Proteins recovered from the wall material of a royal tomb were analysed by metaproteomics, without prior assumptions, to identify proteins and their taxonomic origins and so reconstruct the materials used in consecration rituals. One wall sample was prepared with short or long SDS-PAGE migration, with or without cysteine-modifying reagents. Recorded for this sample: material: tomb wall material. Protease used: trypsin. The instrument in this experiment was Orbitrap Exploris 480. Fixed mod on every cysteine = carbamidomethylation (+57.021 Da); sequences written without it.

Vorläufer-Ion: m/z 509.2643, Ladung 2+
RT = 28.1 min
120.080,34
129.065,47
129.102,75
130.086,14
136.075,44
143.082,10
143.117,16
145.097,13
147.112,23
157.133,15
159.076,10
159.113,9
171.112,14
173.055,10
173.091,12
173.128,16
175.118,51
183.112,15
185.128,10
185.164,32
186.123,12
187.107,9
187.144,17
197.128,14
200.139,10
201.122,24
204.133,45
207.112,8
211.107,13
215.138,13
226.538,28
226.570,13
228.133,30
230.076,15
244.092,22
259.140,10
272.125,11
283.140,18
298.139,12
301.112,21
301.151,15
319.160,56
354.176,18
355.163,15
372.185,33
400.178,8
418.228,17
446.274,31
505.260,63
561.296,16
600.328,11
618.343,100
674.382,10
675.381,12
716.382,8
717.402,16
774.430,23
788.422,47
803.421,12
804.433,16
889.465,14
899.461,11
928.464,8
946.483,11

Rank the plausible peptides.
AGDGVLSVDGK [99%]

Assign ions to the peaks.
129.065 b2, 129.102 y1-H2O, 130.086 y1-NH3, 147.112 y1, 186.123 y2-H2O, 187.107 y2-NH3, 204.133 y2, 230.076 internal GDG, 244.092 b3, 272.125 internal DGV, 301.112 b4, 301.151 y3-H2O, 319.160 y3, 372.185 a5, 400.178 b5, 418.228 y4, 505.260 y5, 600.328 y6-H2O, 618.343 y6, 717.402 y7, 774.430 y8, 889.465 y9, 928.464 y10-H2O, 946.483 y10

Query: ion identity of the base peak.
Peak at m/z 618.343, assigned y6: the last 6 residues (LSVDGK), charge 1+.

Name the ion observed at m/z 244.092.
Peak at m/z 244.092, assigned b3: the first 3 residues (AGD), charge 1+.

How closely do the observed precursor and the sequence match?
Compared with the calculated m/z (509.2642), the error amounts to +0.2 ppm.